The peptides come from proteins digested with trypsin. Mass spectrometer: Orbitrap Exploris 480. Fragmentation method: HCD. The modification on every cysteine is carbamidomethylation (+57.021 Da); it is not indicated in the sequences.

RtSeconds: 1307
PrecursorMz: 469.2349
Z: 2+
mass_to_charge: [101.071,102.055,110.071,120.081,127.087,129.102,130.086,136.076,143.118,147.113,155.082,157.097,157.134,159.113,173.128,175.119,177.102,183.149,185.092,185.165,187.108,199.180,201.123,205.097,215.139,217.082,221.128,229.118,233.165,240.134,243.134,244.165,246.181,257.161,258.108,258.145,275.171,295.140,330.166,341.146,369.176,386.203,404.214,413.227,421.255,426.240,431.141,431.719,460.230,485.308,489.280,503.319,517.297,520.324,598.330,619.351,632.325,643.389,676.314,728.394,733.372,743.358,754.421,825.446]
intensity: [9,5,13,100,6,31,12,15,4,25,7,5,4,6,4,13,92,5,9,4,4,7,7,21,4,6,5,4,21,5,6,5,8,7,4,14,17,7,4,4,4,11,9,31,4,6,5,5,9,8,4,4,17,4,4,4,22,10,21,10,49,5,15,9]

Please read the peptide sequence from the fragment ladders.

The 2+ precursor at m/z 469.2349 corresponds to a neutral mass of 936.455 Da.

From a start of water plus a proton (19.018), the y ions read from the C-terminal end:
y1 147.113: +128.095 = K
y2 275.171: +128.058 = Q
y3 404.214: +129.043 = E
y4 517.297: +113.083 = L/I
y5 632.325: +115.028 = D
y6 733.372: +101.047 = T
MH+ - last y ion: 204.09 = a gap consistent with F + G

These singly charged ions give only part of the sequence: {204.09}TDLEQK. Leu and Ile weigh the same, so both are written L.

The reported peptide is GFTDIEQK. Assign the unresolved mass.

Gap 204.09 -> GF (204.090)
Whole peptide: calculated 936.455 Da, measured 936.455.

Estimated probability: 99%
Labelled peaks:
* 147.113 = y1
* 275.171 = y2
* 404.214 = y3
* 517.297 = y4
* 632.325 = y5
* 733.372 = y6
* 205.097 = b2
* 129.102 = y1-18
* 130.086 = y1-17
* 257.161 = y2-18
* 258.145 = y2-17
* 386.203 = y3-18
* 431.719 = y7-18^2
* 177.102 = a2
* 460.230 = precursor-18^2
* 201.123 = internal DI-28
* 215.139 = internal IE-28
* 217.082 = internal TD
* 229.118 = internal DI
* 243.134 = internal IE
* 258.108 = internal EQ
* 330.166 = internal TDI
* 101.071 = imm Q
* 102.055 = imm E
* 120.081 = imm F